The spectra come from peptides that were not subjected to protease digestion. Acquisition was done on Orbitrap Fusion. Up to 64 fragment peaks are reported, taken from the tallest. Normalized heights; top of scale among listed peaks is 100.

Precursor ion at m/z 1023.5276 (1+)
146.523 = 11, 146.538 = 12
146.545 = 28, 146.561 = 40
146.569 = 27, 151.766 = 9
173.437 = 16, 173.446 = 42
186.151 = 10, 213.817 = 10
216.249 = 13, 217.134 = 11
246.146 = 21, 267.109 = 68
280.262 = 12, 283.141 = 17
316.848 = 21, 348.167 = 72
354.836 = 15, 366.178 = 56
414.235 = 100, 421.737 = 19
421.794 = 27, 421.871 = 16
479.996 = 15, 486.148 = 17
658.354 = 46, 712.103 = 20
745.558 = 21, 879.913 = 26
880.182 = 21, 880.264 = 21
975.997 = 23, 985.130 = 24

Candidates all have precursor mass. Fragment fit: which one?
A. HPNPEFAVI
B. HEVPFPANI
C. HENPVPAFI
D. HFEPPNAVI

Answer B: HEVPFPANI. Matching b and y ions: 0 for A, 5 for B, 1 for C and 0 for D.

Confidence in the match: 98%
What each peak is: 246.146 [y_2+]; 267.109 [b_2+]; 283.141 [int PAN]; 366.178 [b_3+]; 414.235 [y_4+]; 658.354 [y_6+]